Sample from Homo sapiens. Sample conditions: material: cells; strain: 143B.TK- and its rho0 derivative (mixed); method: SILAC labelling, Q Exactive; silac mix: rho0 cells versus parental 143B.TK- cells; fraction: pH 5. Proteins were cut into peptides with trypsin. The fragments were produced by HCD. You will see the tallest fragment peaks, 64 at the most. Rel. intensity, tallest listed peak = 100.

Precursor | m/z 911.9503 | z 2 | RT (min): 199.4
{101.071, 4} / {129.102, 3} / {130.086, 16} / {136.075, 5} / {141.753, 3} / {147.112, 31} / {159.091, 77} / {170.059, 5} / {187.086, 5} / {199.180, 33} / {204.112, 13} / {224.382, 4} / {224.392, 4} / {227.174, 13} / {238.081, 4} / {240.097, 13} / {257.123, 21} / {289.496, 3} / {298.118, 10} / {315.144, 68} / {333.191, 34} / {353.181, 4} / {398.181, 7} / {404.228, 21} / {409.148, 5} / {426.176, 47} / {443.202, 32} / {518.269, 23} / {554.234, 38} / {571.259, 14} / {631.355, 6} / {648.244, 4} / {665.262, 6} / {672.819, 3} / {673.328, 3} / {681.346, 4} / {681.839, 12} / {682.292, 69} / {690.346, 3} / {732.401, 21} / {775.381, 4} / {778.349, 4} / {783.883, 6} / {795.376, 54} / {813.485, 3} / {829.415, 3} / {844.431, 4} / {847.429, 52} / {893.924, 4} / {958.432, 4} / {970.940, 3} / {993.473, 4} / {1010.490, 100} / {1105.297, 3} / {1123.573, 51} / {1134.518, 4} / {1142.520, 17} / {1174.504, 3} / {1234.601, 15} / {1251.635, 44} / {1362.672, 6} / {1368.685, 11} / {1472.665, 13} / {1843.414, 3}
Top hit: QQWQQLYDTLNAWK at M+1 - 0.90
Explained intensity: 82% | Bonds covered: 12 of 13 | From protein: Eukaryotic translation initiation factor 3 subunit M (EIF3M, Q7L2H7) | Protein positions: 345-358 | Taxon: Homo sapiens | Measured neutral mass: 1821.886 Da (M+1 peak) | Order taken from the database: none
Marked peaks: a1 = 101.071, y1-H2O = 129.102, y1-NH3 = 130.086, Y immonium = 136.075, y1 = 147.112, W immonium = 159.091, b2-NH3 = 240.097, b2 = 257.123, int QW = 315.144, y2 = 333.191, y3 = 404.228, b3-NH3 = 426.176, b3 = 443.202, y4 = 518.269, b4-NH3 = 554.234, b4 = 571.259, y5 = 631.355, y11-H2O++ = 681.346, y11-NH3++ = 681.839, b5-NH3 = 682.292, y11++ = 690.346, y6 = 732.401, b6-NH3 = 795.376, y7-H2O = 829.415, y7 = 847.429, b7-NH3 = 958.432, y8-NH3 = 993.473, y8 = 1010.490, y9 = 1123.573, b9-NH3 = 1174.504, y10-NH3 = 1234.601, y10 = 1251.635, y11-NH3 = 1362.672, b12-NH3 = 1472.665